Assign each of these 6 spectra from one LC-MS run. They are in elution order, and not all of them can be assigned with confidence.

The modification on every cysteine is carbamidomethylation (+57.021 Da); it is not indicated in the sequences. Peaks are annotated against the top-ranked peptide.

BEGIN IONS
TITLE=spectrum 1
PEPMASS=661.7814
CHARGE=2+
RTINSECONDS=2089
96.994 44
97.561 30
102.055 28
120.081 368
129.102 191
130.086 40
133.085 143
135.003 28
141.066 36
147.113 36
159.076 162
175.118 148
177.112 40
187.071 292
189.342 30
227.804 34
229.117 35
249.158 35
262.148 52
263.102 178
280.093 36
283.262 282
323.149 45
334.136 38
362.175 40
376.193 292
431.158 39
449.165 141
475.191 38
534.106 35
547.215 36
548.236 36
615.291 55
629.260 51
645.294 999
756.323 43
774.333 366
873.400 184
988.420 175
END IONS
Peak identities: no ion series assigned
Proposed sequence: unassigned

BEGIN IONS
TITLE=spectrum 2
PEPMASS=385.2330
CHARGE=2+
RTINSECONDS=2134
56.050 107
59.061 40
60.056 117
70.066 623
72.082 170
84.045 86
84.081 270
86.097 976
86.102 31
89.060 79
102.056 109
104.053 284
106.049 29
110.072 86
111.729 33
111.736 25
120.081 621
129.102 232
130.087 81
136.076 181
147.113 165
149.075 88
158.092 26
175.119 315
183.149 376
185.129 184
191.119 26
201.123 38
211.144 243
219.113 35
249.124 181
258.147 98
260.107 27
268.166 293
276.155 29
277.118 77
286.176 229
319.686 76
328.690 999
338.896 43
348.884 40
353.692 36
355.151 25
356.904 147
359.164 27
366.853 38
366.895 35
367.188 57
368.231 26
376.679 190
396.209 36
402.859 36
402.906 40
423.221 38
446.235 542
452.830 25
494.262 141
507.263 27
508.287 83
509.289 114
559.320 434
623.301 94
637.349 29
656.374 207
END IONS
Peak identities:
| m/z | ion |
|---|---|
| 175.119 | y1 +R |
| 446.235 | y4 +SSP |
| 559.320 | y5 +L |
| 656.374 | y6 +P |
| 328.690 | y6++ |
| 211.144 | b2 +LP |
| 158.092 | y1-NH3 |
| 319.686 | y6-H2O++ |
| 183.149 | a2 |
| 201.123 | LS internal |
| 70.066 | immonium P |
| 86.097 | immonium L/I |
Proposed sequence: LPLSSPR
Conf.: 0.50
Other possibilities: something else - 0.50

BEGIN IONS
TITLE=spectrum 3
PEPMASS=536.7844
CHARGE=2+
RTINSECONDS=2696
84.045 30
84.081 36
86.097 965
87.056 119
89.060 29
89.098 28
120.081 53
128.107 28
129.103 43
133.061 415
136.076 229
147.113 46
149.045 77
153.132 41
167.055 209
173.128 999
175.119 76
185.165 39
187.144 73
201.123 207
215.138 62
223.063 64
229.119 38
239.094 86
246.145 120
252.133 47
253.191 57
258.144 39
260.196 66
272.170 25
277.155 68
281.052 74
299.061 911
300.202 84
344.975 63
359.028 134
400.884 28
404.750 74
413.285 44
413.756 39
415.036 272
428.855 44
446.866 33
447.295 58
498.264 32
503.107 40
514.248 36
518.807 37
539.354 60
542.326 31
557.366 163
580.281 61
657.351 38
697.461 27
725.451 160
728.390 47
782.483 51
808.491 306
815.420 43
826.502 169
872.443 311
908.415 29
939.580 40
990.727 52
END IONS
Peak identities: no ion series assigned
Proposed sequence: no reliable match

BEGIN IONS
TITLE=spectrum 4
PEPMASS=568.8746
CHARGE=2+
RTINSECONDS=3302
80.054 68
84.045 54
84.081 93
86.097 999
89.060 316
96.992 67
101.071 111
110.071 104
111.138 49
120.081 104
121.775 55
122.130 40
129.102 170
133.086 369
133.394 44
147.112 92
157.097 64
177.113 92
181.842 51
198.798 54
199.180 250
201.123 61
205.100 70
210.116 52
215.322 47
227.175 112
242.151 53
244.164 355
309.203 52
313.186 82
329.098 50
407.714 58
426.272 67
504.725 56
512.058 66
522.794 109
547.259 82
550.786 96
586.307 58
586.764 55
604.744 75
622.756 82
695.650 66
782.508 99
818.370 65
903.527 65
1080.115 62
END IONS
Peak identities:
| m/z | ion |
|---|---|
| 147.112 | y1 +K |
| 244.164 | y2 +P |
| 782.508 | y7 |
| 227.175 | b2 +IL |
| 426.272 | b4 +QA |
| 129.102 | y1-H2O |
| 199.180 | a2 |
| 313.186 | LQA internal |
| 84.045 | immonium Q-NH3 |
| 84.081 | immonium K-NH3 |
| 86.097 | immonium L/I |
| 101.071 | immonium Q |
Proposed sequence: ILQAIQLLPK
Conf.: 0.70
Other possibilities: something else - 0.30

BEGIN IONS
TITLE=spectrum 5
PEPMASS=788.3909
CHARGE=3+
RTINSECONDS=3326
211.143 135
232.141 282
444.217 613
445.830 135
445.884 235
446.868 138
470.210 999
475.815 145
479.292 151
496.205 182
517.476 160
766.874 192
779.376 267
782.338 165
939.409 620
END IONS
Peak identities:
| m/z | ion |
|---|---|
| 232.141 | y2 +GR |
| 444.217 | y4 +PD |
| 939.409 | y9 |
| 470.210 | y9++ |
| 211.143 | b2 +IP |
| 496.205 | PPGED internal |
Proposed sequence: IPAYFITVHDPAVPPGEDPDGR
Conf.: 0.60
Other possibilities: something else - 0.40

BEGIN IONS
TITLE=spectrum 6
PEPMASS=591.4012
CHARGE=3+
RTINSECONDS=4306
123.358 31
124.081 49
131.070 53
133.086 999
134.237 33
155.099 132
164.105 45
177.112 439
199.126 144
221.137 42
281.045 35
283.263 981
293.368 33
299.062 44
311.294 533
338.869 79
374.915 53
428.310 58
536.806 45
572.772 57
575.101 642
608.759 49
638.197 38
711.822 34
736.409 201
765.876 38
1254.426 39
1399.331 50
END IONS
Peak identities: no ion series assigned
Proposed sequence: unidentified

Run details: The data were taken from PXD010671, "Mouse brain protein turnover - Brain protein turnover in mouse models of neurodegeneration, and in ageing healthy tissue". The sample under study is from Mus musculus. Conditions of this sample: medium: heavy lysine (13C6-lysine) diet. The protease used was trypsin. Tandem mass spectra were obtained on Q Exactive by means of HCD fragmentation.